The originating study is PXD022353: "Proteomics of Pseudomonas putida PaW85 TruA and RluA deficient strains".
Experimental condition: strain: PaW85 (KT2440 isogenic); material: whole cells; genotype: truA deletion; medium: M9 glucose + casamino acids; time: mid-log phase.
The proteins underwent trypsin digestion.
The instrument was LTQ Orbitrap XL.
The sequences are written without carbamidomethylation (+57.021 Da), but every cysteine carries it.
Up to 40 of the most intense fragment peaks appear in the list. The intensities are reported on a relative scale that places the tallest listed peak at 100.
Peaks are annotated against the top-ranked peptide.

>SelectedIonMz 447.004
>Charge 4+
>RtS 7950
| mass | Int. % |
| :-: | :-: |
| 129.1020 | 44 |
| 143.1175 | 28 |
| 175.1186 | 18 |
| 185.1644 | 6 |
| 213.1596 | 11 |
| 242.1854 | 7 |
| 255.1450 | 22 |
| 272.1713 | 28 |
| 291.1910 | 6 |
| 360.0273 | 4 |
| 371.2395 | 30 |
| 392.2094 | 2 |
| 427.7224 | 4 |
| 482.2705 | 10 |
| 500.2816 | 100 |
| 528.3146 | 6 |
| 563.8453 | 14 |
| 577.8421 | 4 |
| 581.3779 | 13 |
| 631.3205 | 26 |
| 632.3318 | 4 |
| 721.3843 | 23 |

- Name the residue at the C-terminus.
  Arginine, symbol R.

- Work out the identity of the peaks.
  175.12 = y1 +R; 272.17 = y2 +P; 371.24 = y3 +V; 500.28 = y4 +E; 631.32 = y5 +M; 242.19 = b2 +LK; 577.84 = b10^2; 255.15 = y2-17; 482.27 = y4-18

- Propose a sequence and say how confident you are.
  1. LKEELKLSNVMEVPR, probability 98%

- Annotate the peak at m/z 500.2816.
  Peak at m/z 500.2816, assigned y4: the last 4 residues (EVPR), charge 1+.

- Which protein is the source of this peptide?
  Large ribosomal subunit protein uL5 (rplE, Q88QM3), residues 16 to 30.